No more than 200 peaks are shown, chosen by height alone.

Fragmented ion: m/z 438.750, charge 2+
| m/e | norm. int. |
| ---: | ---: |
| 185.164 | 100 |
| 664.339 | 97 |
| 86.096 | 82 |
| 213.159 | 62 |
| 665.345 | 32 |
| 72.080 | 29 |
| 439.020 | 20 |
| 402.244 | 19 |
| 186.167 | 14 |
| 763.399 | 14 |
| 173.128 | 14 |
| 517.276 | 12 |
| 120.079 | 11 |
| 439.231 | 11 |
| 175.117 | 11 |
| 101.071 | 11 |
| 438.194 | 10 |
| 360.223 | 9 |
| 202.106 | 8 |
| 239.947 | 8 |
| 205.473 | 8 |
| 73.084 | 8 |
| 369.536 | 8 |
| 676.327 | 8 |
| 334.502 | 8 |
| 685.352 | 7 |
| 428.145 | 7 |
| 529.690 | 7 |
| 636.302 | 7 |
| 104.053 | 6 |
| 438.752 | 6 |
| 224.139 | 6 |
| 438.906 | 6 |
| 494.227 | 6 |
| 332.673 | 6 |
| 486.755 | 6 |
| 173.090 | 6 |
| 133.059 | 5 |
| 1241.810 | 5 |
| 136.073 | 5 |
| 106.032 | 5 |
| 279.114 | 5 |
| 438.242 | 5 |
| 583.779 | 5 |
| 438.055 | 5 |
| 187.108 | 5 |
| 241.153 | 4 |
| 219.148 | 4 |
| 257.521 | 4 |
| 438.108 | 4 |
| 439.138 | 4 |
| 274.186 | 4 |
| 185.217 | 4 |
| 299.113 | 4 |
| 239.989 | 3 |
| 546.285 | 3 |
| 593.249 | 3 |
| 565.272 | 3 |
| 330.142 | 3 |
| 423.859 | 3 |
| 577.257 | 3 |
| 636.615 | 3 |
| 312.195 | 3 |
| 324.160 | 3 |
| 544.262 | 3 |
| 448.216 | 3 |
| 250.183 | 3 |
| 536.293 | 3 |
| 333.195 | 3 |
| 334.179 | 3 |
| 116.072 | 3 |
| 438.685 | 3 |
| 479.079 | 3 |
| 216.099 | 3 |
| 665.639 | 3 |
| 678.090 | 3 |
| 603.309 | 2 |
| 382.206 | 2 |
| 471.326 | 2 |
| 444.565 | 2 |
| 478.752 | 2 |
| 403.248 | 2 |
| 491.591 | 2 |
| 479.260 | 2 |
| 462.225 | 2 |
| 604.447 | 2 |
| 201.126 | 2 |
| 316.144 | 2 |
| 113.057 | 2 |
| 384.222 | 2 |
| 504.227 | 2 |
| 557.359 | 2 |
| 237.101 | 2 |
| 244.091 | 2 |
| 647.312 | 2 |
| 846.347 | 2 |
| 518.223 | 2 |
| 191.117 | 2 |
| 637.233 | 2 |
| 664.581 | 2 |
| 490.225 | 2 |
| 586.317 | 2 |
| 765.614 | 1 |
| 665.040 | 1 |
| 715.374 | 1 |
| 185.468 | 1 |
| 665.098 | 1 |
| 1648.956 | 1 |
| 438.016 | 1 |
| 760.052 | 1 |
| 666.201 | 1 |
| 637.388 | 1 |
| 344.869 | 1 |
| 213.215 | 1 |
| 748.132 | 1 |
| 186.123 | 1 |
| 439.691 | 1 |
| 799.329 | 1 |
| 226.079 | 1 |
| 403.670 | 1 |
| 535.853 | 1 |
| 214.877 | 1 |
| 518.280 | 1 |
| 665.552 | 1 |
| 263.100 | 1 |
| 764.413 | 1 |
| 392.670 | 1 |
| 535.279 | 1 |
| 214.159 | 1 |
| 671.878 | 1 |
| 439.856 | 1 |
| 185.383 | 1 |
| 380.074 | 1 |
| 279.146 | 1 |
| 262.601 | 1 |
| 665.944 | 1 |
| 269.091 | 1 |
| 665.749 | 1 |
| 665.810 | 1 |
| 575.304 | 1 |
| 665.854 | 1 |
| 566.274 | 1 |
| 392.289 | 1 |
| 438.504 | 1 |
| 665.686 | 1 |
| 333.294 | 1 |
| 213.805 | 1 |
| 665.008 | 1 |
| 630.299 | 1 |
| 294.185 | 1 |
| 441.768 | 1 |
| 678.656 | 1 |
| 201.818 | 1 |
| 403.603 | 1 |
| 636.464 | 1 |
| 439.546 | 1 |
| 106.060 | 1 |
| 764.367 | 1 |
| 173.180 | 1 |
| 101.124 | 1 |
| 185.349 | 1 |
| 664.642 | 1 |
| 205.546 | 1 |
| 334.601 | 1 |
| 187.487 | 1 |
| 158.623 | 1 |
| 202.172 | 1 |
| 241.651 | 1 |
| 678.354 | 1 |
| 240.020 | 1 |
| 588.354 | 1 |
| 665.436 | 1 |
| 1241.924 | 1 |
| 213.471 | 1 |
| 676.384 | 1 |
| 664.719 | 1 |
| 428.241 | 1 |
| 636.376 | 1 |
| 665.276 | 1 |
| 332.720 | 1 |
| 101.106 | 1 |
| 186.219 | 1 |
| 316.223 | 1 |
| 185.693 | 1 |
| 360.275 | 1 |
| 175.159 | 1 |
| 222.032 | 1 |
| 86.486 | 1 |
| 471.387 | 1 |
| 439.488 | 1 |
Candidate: LVFDQVR
Estimated probability: 99%
Runners-up: none close
Modified residues: none | Theoretical neutral mass: 875.4865 Da | Matched intensity: 52% | Backbone bonds with an ion: 6 of 6 | Protein match: Acyl-CoA synthetase (faa1, I3R642) | Order not shown by the fragments: none
Assigned peaks: 185.164 = a2 | 664.339 = y5 | 86.096 = imm(L/I) | 213.159 = b2 | 72.080 = imm(V) | 402.244 = y3 | 763.399 = y6 | 517.276 = y4 | 120.079 = imm(F) | 175.117 = y1 | 101.071 = imm(Q) | 360.223 = b3 | 685.352 = b6-NH3 | 332.673 = y5^2 | 274.186 = y2 | 324.160 = y5-NH3^2 | 216.099 = DQ-CO internal | 603.309 = b5 | 382.206 = y6^2 | 403.248 = y3 iso1 | 244.091 = DQ internal | 647.312 = y5-NH3 | 490.225 = VFDQ internal | 518.280 = y4 iso1 | 263.100 = FD internal

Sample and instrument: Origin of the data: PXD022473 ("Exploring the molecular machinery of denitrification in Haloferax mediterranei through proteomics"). This one is from Haloferax mediterranei ATCC 33500. Conditions of this sample: strain: R-4 (ATCC 33500); material: membrane fraction (detergent micelles); genotype: wild type; treatment: anaerobic with 50 mM nitrate (denitrifying); time: 6 days anaerobic incubation; medium: 20% salt water with 0.5% yeast extract; extract: Triton X-100 solubilised membrane proteins; method: reversed-phase peptide LC, positive ESI QTOF, Auto MS/MS. Protease: trypsin. Frag. method: CID.